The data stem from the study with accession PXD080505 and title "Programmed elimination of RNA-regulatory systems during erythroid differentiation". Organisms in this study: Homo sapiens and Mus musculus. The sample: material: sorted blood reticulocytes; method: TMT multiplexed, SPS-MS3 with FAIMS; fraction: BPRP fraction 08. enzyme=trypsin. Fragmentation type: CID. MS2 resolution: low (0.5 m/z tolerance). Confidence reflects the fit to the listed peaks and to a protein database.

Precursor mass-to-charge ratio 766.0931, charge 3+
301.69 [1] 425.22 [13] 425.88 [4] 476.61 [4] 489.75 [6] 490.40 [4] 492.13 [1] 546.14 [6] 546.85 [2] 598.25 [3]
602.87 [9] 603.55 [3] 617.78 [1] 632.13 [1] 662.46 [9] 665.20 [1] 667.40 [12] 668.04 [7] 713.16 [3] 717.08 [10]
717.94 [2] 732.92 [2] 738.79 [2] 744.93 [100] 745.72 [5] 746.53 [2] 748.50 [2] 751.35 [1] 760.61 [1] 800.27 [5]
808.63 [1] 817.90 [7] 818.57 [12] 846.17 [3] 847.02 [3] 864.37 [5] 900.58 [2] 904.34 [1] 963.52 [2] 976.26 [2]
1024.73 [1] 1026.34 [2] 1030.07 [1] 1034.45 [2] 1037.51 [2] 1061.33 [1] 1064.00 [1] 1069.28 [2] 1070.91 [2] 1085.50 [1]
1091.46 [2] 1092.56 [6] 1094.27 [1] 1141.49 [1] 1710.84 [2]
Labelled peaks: y6 at 662.46, y8 at 864.37, y9 at 963.52, y10 at 1092.56, y11²⁺ at 603.55, b3²⁺ at 425.22, b4²⁺ at 489.75, b6²⁺ at 602.87, b7²⁺ at 667.40, b8²⁺ at 717.08, b10²⁺ at 817.90
Top hit: (tmt)-K(tmt)FDEILEVSDGIM(ox)VAR [0.99]
Elemental formula: C96[13C]8H172N22[15N]2O31S; Precursor error: +1.1 ppm; Organism: Mus musculus